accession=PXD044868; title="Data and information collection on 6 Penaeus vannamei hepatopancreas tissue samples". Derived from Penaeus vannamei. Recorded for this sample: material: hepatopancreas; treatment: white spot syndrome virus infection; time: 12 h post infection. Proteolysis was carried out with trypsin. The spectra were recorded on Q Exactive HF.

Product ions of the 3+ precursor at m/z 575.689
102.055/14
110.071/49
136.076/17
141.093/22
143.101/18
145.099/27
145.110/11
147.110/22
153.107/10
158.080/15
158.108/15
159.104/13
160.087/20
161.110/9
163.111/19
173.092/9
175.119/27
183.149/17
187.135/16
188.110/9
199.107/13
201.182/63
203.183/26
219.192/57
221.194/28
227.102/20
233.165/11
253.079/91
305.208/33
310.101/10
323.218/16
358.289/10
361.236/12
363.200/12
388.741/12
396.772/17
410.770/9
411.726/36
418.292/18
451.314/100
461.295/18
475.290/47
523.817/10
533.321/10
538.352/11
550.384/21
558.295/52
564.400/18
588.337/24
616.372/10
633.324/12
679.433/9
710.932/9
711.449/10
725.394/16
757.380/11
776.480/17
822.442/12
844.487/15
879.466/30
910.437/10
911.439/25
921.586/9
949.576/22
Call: [+304.2054]-RLFVEPEVK[+304.2054]
P(correct): 99%
Chemical formula: C66[13C]14H133N19[15N]2O20; Bond coverage: 6 of 8; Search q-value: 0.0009
Explained peaks: y1 at 451.314; y2 at 550.384; y3 at 679.433; y4 at 776.480; y4++ at 388.741; b3++ at 361.236; b4++ at 410.770; b5 at 949.576; b5++ at 475.290; b6++ at 523.817; b7++ at 588.337; immonium E at 102.055